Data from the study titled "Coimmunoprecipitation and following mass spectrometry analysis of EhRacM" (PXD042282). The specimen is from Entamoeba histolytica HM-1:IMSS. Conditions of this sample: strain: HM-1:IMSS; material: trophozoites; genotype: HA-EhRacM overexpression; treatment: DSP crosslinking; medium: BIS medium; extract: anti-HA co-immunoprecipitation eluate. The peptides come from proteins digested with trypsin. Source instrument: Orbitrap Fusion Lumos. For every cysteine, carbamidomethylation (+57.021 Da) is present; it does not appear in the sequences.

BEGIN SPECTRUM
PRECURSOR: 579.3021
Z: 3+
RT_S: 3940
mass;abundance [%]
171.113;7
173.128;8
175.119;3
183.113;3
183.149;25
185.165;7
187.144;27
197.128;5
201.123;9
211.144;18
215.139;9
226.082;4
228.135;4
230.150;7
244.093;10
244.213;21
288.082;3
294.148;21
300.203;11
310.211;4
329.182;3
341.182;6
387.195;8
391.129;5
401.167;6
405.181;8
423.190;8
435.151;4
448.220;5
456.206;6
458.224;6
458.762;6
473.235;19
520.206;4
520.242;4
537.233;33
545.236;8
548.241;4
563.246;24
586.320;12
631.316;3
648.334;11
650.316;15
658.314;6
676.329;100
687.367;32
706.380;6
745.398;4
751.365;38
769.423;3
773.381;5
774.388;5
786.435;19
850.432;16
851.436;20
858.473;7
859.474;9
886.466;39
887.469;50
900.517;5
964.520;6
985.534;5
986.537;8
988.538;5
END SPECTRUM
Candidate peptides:
- KFGDDLPLVTINEM(ox)K: 99%
Chemical formula: C77H126N18O25S; Error: -1.0 ppm; Explained intensity: 75%; Backbone bonds with an ion: 10 of 14; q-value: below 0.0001; Observed mass: 1734.884 Da
Peak assignments: b6 (676.329); b8 (886.466); y6 (751.365); y4 (537.233); y6-CH4SO (687.367); int TI-CO (187.144); int LP-CO (183.149); b5 (563.246); y2 (294.148); y4-CH4SO (473.235); y7-CH4SO (786.435); int LP (211.144); y7 (850.432); y5 (650.316); y5-CH4SO (586.320); a6 (648.334); int NE (244.093); int TI (215.139); int VT (201.123); b7++ (387.195); int VT-CO (173.128); y3 (423.190); y3-H2O (405.181); b5-H2O (545.236); y2-CH4SO (230.150); a8 (858.473); int GDDL (401.167); b6-H2O (658.314); int TINE (458.224); b4 (448.220); int TI-H2O (197.128); b7 (773.381); b9 (985.534); int NEM(ox) (391.129); int FGDD (435.151); y4-NH3 (520.206); int PLV (310.211); int IN (228.135); int NE-H2O (226.082); int VT-H2O (183.113); int GDD (288.082); int TIN (329.182)